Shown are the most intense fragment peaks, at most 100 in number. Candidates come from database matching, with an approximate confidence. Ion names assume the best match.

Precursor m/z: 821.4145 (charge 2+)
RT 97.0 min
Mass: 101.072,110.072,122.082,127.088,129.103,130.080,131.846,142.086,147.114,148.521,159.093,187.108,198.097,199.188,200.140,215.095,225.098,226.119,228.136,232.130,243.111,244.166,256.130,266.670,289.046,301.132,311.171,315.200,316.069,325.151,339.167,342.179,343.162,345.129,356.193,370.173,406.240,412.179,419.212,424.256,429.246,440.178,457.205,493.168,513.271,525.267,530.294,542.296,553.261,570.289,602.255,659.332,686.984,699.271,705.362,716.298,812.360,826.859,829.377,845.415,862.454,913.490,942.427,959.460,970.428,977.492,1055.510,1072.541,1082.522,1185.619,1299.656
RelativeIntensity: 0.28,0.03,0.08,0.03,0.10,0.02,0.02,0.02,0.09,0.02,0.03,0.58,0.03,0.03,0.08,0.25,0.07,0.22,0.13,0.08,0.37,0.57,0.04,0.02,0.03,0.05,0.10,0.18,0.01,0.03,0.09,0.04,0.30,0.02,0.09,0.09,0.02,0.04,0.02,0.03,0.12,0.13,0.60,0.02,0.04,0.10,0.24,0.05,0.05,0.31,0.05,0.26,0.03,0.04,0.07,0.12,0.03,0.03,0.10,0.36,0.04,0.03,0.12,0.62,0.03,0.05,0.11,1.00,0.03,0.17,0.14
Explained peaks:
- 147.11: y1 +K
- 244.17: y2 +P
- 315.20: y3 +A
- 429.25: y4 +N
- 530.29: y5 +T
- 659.33: y6 +E
- 845.42: y7 +W
- 959.46: y8 +N
- 1072.54: y9 +L
- 1185.62: y10 +I
- 343.16: b3 +DVQ
- 457.21: b4 +N
- 570.29: b5 +I
- 129.10: y1-H2O
- 513.27: y5-NH3
- 942.43: y8-NH3
- 1055.51: y9-NH3
- 705.36: y12-H2O(2+)
- 325.15: b3-H2O
- 440.18: b4-NH3
- 553.26: b5-NH3
- 187.11: a2
- 542.30: a5
- 200.14: int(VQ-CO)
- 228.14: int(VQ)
- 243.11: int(QN)
- 301.13: int(NW)
- 342.18: int(VQN)
- 356.19: int(QNI)
- 101.07: imm. Q
- 159.09: imm. W
Peptide call: DVQNILNWETNAPK - very high
Theoretical neutral mass: 1640.8158 Da; Precursor error: -0.8 ppm; Matched intensity: 76%; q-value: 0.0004; Precursor neutral mass: 1640.814 Da

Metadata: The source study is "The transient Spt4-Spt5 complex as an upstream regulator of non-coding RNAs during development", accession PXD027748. The biological material was derived from Paramecium tetraurelia. The proteins had been digested by trypsin. Mass spectrometer used: Q Exactive.